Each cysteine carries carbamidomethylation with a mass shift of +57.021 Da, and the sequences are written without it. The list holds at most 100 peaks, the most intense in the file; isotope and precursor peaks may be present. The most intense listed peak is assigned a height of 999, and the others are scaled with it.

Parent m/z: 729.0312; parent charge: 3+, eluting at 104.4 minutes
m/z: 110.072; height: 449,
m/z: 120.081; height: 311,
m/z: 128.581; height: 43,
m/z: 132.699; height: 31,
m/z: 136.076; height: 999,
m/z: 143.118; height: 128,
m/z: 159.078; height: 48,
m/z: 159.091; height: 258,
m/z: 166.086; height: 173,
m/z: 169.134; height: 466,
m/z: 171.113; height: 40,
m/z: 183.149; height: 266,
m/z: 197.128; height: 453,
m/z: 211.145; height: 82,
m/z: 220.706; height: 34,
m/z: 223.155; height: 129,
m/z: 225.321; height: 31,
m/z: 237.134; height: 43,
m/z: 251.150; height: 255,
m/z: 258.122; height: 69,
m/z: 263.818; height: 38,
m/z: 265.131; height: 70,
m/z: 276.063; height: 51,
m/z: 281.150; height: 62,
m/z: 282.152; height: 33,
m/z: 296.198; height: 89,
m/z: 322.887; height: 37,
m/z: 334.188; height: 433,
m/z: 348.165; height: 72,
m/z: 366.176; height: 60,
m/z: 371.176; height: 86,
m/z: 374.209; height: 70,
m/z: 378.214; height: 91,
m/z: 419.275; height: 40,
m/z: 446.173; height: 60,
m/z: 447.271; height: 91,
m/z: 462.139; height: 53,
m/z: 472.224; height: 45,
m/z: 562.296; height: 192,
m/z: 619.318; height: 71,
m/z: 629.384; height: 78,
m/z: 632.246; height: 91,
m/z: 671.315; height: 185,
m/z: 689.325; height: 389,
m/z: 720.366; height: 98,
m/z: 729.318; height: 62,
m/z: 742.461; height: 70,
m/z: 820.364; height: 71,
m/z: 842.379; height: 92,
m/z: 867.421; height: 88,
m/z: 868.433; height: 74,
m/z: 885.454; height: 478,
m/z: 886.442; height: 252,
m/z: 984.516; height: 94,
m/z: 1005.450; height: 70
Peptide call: VAWDCPIYPVVPVHLDGTF (prob. 99%)
Modifications: only the fixed ones
Chemical formula: C104H149N23O27S
Calculated monoisotopic mass: 2184.0714 Da
Mass error: +0.2 ppm
Intensity explained: 81%
Bonds covered: 8 of 18
Identified fragments:
136.08	immonium Y
885.45	y8
169.13	int(PV-CO)
197.13	int(PV)
110.07	immonium H
334.19	int(PVH)
689.33	y6
120.08	immonium F
183.15	int(PI-CO)
159.09	immonium W
251.15	int(HL)
562.30	int(PVHLD)
671.32	y6-H2O
166.09	y1
223.16	int(HL-CO)
143.12	a2
984.52	y9
842.38	b7
447.27	int(PVHL)
632.25	b5
296.20	int(PVV)
371.18	int(CPI)
211.15	int(PI)
619.32	int(PVHLDG)
374.21	int(PIY)
1005.45	b8
258.12	int(AW)
366.18	int(HLD)
276.06	int(DC)
159.08	int(GT)
237.13	int(VH)
171.11	b2

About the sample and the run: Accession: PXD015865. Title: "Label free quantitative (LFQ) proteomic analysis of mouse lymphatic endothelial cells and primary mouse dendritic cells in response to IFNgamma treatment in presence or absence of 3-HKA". The sample analysed here came from Mus musculus. Digestion protease: trypsin. Note that the instrument was Q Exactive.